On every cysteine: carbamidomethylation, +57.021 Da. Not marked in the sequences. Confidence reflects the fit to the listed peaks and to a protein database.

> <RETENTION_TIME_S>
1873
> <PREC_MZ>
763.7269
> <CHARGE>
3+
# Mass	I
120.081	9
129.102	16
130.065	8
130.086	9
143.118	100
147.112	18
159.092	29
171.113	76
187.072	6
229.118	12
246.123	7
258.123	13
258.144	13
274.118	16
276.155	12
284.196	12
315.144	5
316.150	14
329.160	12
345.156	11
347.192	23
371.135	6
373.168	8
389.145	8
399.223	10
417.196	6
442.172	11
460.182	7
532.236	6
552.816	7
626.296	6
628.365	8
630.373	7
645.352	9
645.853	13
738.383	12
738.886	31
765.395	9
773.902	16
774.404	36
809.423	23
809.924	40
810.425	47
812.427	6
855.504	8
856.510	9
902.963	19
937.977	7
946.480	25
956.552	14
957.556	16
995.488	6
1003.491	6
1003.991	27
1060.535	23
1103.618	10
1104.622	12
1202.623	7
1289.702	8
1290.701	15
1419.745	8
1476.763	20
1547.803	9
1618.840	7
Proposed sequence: AVLDSWAAGEWFTARPAIAEK
Assignment confidence: 0.99
Also possible: -
Mods: none | Theoretical neutral mass: 2288.1590 Da | Precursor error: -0.0 ppm | Matched intensity: 69% | Bonds covered: 14 of 20 | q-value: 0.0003 | Residues the ladder does not order: A1-V2, S5-W6, G9-E10, A14-R15, P16-I18
Peak labels: 147.112 y1 | 276.155 y2 | 347.192 y3 | 628.365 y6 | 855.504 y8 | 956.552 y9 | 1103.618 y10 | 1289.702 y11 | 645.352 y11²⁺ | 738.383 y13²⁺ | 773.902 y14²⁺ | 809.423 y15²⁺ | 1003.491 y18²⁺ | 171.113 b2 | 284.196 b3 | 399.223 b4 | 129.102 y1-H2O | 130.086 y1-NH3 | 258.144 y2-H2O | 765.395 y14-NH3²⁺ | 143.118 a2 | 187.072 internal GE | 229.118 internal LD | 246.123 internal SW-CO | 258.123 internal WA | 274.118 internal SW | 316.150 internal LDS | 329.160 internal WAA | 345.156 internal SWA | 371.135 internal DSW-H2O | 389.145 internal DSW | 460.182 internal DSWA | 120.081 F immonium | 159.092 W immonium | 645.853 y11²⁺+i | 809.924 y15²⁺+i | 810.425 y15²⁺+2i | 856.510 y8+i | 957.556 y9+i | 1104.622 y10+i

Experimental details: Metaproteomic analysis of biological traces recovered from historical garments to identify proteins from humans, microbes and other organisms. Thirteen textile samples were analysed. Conditions of this sample: material: biological traces on historical clothing; extract: SDS-PAGE single band, trypsin digest. Protease used: trypsin. Acquisition instrument: Orbitrap Astral.